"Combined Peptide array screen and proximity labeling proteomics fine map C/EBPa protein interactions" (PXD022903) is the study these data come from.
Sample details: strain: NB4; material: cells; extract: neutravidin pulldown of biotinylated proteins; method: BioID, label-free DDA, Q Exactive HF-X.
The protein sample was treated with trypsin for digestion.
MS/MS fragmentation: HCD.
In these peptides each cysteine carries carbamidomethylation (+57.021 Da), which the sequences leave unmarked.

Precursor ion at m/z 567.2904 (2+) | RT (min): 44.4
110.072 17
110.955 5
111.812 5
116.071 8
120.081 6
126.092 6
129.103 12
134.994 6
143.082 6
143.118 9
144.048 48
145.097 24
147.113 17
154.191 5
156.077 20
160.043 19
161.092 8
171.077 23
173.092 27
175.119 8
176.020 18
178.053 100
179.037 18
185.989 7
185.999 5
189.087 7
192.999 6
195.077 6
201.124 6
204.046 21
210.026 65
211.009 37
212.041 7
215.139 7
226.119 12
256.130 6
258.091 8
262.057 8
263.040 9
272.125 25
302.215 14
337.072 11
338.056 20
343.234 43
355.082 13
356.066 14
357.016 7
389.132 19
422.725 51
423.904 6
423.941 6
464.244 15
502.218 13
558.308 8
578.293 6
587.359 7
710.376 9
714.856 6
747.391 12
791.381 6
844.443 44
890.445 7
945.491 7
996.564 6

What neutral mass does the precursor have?
Subtract 1.00728 from the m/z and multiply the result by 2: 1132.566 Da.

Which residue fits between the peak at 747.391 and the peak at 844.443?
The peaks are 97.052 apart, matching proline (P) with residue mass 97.053.

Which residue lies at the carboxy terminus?
The residue is lysine (K).

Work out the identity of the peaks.
129.103 [y1-H2O], 147.113 [y1], 161.092 [a2], 171.077 [b2-H2O], 189.087 [b2], 272.125 [b3-H2O], 343.234 [y3], 389.132 [int. PCM], 422.725 [y7++], 464.244 [y8-H2O++], 502.218 [int. PCMI], 587.359 [y5], 747.391 [y6], 844.443 [y7], 945.491 [y8]

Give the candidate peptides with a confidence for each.
STTPCMIPVK
How sure: confident

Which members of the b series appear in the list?
b2.